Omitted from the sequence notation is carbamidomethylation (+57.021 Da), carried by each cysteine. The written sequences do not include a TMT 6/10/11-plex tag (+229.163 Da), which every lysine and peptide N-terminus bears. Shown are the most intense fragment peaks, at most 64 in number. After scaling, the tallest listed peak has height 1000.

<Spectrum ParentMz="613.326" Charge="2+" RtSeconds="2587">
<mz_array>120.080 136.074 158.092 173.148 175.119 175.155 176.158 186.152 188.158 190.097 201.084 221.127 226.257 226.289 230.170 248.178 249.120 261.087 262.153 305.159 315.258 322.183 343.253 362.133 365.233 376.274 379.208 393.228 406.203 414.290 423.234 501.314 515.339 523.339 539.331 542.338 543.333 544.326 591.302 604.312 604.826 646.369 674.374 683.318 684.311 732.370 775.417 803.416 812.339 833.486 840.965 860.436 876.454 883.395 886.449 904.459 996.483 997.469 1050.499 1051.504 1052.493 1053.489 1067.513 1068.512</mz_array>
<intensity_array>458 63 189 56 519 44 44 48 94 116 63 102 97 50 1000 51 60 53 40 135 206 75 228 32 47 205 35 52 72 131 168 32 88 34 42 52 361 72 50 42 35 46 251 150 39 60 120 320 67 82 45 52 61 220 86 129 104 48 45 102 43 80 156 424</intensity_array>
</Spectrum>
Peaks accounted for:
ion	m/z
y1	175.119
y2	322.183
y3	423.234
y5	683.318
y7	883.395
b1	343.253
b2	414.290
b3	543.333
b4	674.374
b5	803.416
b6	904.459
y1-NH3	158.092
y2-NH3	305.159
y3-NH3	406.203
b6-H2O	886.449
a1	315.258
a3	515.339
a5	775.417
TF-CO internal	221.127
TF internal	249.120
immonium F	120.080
tag ion	230.170
Leading candidate: LAEMETFR - almost certain
Calculated mass: 1224.6375 Da
Backbone bonds with an ion: 7 of 7
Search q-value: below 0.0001
Source protein: Ceramide transfer protein (CERT1, Q9Y5P4)
Precursor neutral mass: 1224.637 Da

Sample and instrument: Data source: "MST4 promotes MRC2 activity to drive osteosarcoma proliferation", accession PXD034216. The biological material was derived from Homo sapiens. Sample details: strain: SaOS-2; material: osteosarcoma cells; tmt mix: MST4 overexpression and empty vector control, three replicates each. The protease used was trypsin. Which instrument and fragmentation? Orbitrap Fusion and HCD.